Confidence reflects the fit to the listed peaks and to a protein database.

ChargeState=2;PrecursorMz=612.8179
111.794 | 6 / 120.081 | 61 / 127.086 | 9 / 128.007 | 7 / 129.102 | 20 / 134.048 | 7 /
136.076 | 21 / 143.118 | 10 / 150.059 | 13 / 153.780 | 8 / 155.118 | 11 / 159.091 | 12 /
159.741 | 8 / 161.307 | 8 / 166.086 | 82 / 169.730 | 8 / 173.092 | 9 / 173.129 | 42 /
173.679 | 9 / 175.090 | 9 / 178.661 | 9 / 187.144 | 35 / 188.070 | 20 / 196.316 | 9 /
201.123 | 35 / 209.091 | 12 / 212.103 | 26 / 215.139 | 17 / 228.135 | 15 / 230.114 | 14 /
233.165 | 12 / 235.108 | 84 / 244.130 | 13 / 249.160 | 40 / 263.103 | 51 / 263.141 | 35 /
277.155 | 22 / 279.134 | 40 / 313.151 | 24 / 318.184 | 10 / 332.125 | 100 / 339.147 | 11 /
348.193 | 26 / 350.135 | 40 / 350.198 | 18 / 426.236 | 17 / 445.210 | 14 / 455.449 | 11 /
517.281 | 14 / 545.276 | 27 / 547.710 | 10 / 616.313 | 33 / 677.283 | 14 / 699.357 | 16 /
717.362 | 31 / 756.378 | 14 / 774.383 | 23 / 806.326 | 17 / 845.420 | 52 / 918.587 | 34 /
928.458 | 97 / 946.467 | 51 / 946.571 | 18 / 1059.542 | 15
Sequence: KDMGIATGATIF (99%)
Modifications: none; Formula: C54H89N13O17S; Monoisotopic mass: 1223.6220 Da; Precursor mass error: -0.6 ppm; Share of listed intensity explained: 35%; Bonds covered: 8 of 11; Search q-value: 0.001; Stretches of unproven order: K1-D2, M3-I5
Fragment matches: b10-H2O+ = 928.458, y1+ = 166.086, Imm-F = 120.081, b9+ = 845.420, b10+ = 946.467, b6+ = 616.313, b7+ = 717.362, b5+ = 545.276, ATG-H2O internal = 212.103, b8+ = 774.383, b7-H2O+ = 699.357, ATG internal = 230.114, b8-H2O+ = 756.378, a5+ = 517.281, b2+ = 244.130

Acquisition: Sample source (organism): Caenorhabditis elegans. Conditions of this sample: strain: syp-4::ha(ie29); gfp::cosa-1(meIs8); genotype: HA-tagged SYP-4, GFP-tagged COSA-1; material: meiotic nuclei from germline; time: young adult (48 hours after L1); medium: peptone-enriched nematode growth medium with E. coli OP50; treatment: bait: anti-HA antibody (SYP-4::HA); extract: anti-HA immunoprecipitation, in-gel digestion. Enzymatic digestion was performed using chymotrypsin.